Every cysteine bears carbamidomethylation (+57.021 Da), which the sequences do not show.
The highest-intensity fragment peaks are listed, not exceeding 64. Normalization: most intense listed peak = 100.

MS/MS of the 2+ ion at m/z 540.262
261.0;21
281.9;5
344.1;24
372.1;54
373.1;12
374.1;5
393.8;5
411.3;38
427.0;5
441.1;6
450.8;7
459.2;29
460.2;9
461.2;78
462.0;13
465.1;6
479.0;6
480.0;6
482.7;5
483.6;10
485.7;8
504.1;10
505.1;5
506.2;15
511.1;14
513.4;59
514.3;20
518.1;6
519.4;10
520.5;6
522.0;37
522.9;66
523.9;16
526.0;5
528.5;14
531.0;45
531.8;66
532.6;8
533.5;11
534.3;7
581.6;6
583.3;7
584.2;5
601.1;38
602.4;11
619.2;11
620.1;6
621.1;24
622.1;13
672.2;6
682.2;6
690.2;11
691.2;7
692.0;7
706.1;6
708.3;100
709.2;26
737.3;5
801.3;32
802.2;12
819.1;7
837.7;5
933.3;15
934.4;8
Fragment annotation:
m/z 708.3: y6
m/z 461.2: y4
m/z 372.1: b3
m/z 531.0: parent-H2O^2
m/z 601.1: b5-H2O
m/z 411.3: y7^2
m/z 801.3: b7-H2O
m/z 459.2: b4
m/z 709.2: y6 iso1
m/z 344.1: a3
m/z 621.1: y5
m/z 261.0: y2
m/z 933.3: b8
m/z 462.0: y4 iso1
m/z 622.1: y5 iso1
m/z 802.2: b7-H2O iso1
m/z 373.1: b3 iso1
m/z 619.2: b5
m/z 460.2: b4 iso1
m/z 934.4: b8 iso1
m/z 620.1: b5 iso1
m/z 441.1: b4-H2O
m/z 706.1: b6
Assignment: (-17.03)-QFISCSINK, 99%
Mods: cyclisation to pyroglutamate on the N-terminus; Formula: C47H74N12O15S; Matched intensity: 54%; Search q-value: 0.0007

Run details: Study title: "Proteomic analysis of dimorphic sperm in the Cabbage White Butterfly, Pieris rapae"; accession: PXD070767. Organism of origin: Pieris rapae rapae. Experimental condition: health: wild-caught adult male. Proteolysis was carried out with trypsin. Measured on Orbitrap Fusion Lumos (CID). Expect fragment mass errors of up to 0.5 m/z.